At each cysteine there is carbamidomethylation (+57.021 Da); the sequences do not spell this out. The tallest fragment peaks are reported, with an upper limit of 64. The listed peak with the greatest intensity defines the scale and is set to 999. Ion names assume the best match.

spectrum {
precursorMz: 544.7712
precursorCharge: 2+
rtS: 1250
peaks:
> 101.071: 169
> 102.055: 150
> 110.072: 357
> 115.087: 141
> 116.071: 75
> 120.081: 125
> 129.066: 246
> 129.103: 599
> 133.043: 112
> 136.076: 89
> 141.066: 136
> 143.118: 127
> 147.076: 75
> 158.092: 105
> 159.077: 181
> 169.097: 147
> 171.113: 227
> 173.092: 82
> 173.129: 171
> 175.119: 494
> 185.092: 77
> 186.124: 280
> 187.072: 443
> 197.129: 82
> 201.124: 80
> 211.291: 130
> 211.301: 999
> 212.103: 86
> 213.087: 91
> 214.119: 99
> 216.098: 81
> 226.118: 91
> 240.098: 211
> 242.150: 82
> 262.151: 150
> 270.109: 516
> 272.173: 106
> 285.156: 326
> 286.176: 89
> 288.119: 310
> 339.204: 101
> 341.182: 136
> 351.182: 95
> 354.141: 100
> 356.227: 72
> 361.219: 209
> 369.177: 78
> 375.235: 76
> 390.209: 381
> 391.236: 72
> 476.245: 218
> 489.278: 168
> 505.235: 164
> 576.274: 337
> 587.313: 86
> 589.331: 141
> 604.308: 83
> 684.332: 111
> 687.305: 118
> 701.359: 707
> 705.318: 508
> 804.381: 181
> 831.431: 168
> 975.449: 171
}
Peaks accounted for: {"102.055": "immonium E", "143.118": "a2", "158.092": "y1-NH3", "171.113": "b2", "175.119": "y1", "216.098": "internal ASG", "285.156": "b3", "390.209": "y4", "505.235": "y5", "576.274": "y6", "687.305": "y7-H2O", "705.318": "y7", "804.381": "y8", "975.449": "y10"}
Call: LGNVEADASGR
Estimated probability: 0.99
PTMs: none; Share of listed intensity explained: 27%; Cleavage: one end was not made by the enzyme; Residues whose order the peaks leave open: A8-G10

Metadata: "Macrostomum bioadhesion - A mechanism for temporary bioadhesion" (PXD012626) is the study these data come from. The sample was prepared from Macrostomum lignano. The proteins were cleaved with trypsin. These are HCD spectra acquired on Q Exactive.